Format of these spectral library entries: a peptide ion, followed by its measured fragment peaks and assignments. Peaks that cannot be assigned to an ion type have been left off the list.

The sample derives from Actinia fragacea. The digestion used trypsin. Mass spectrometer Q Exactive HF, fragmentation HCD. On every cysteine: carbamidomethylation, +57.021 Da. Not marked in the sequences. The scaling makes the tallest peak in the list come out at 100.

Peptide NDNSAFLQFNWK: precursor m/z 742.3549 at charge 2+
> 101.07 = 17 "imm(Q)"
> 120.08 = 65 "imm(F)"
> 129.10 = 31 "y(1)-18"
> 130.09 = 22 "y(1)-17"
> 147.11 = 38 "y(1)"
> 159.09 = 24 "imm(W)"
> 202.08 = 52 "a(2)"
> 213.05 = 11 "b(2)-17"
> 230.08 = 100 "b(2)"
> 242.15 = 18 "internal LQ"
> 262.12 = 12 "internal FN"
> 273.12 = 12 "internal NSA"
> 327.09 = 24 "b(3)-17"
> 333.19 = 47 "y(2)"
> 344.12 = 27 "b(3)"
> 389.22 = 17 "internal FLQ"
> 390.18 = 11 "internal QFN"
> 413.14 = 26 "b(4)-18"
> 414.12 = 12 "b(4)-17"
> 430.21 = 11 "y(3)-17"
> 431.15 = 25 "b(4)"
> 447.24 = 46 "y(3)"
> 484.18 = 12 "b(5)-18"
> 485.16 = 11 "b(5)-17"
> 577.28 = 12 "y(4)-17"
> 594.30 = 79 "y(4)"
> 705.34 = 29 "y(5)-17"
> 722.36 = 60 "y(5)"
> 835.45 = 85 "y(6)"
> 982.52 = 96 "y(7)"
> 1053.55 = 59 "y(8)"
> 1140.58 = 40 "y(9)"
> 1237.60 = 13 "y(10)-17"
> 1254.63 = 31 "y(10)"
Est. probability: 0.99

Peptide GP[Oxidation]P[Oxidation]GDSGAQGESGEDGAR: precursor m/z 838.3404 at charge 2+
> 143.08 = 83 "a(2)"
> 171.08 = 73 "b(2)"
> 303.18 = 53 "y(3)"
> 399.15 = 21 "internal P[Oxidation]P[Oxidation]GD"
> 418.20 = 22 "y(4)"
> 671.26 = 22 "b(8)"
> 691.30 = 40 "y(7)"
> 753.30 = 57 "y(16)^2"
> 809.83 = 63 "y(17)^2"
> 877.36 = 92 "y(9)"
> 1005.41 = 49 "y(10)"
> 1133.48 = 42 "y(12)"
> 1220.50 = 29 "y(13)"
> 1392.55 = 32 "y(15)"
> 1505.60 = 100 "y(16)"
Est. probability: 0.90

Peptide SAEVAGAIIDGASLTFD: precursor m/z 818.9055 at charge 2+
> 120.08 = 100 "imm(F)"
> 131.08 = 7 "a(2)"
> 159.08 = 24 "b(2)"
> 185.13 = 6 "internal AI"
> 187.14 = 9 "internal LT-28"
> 201.12 = 8 "internal SL"
> 215.14 = 12 "internal LT"
> 221.13 = 29 "internal TF-28"
> 229.12 = 8 "internal EV"
> 249.12 = 21 "internal TF"
> 263.10 = 7 "y(2)-18"
> 281.11 = 56 "y(2)"
> 284.16 = 10 "internal SLT-18"
> 288.12 = 45 "b(3)"
> 302.17 = 11 "internal SLT"
> 357.18 = 6 "internal EVAG"
> 359.19 = 6 "a(4)"
> 364.15 = 8 "y(3)-18"
> 369.17 = 8 "b(4)-18"
> 382.16 = 12 "y(3)"
> 387.19 = 17 "b(4)"
> 458.22 = 9 "b(5)"
> 497.23 = 8 "b(6)-18"
> 515.24 = 7 "b(6)"
> 558.29 = 12 "a(7)"
> 568.27 = 12 "b(7)-18"
> 586.28 = 37 "b(7)"
> 699.37 = 13 "b(8)"
> 812.45 = 11 "b(9)"
Est. probability: 0.99

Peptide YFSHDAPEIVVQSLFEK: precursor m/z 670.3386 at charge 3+
> 120.08 = 66 "imm(F)"
> 129.10 = 20 "y(1)-18"
> 136.07 = 36 "imm(Y)"
> 147.11 = 24 "y(1)"
> 201.12 = 17 "internal SL"
> 227.10 = 28 "internal PE"
> 276.15 = 23 "y(2)"
> 423.22 = 38 "y(3)"
> 440.28 = 17 "internal IVVQ"
> 474.20 = 20 "b(8)^2"
> 474.70 = 22 "b(8)^2+i"
> 536.30 = 25 "y(4)"
> 623.34 = 40 "y(5)"
> 650.25 = 33 "b(5)"
> 721.29 = 79 "b(6)"
> 734.36 = 22 "y(6)-17"
> 751.39 = 48 "y(6)"
> 850.46 = 93 "y(7)"
> 947.38 = 100 "b(8)"
> 949.53 = 48 "y(8)"
> 1060.47 = 91 "b(9)"
> 1159.54 = 32 "b(10)"
Est. probability: 0.99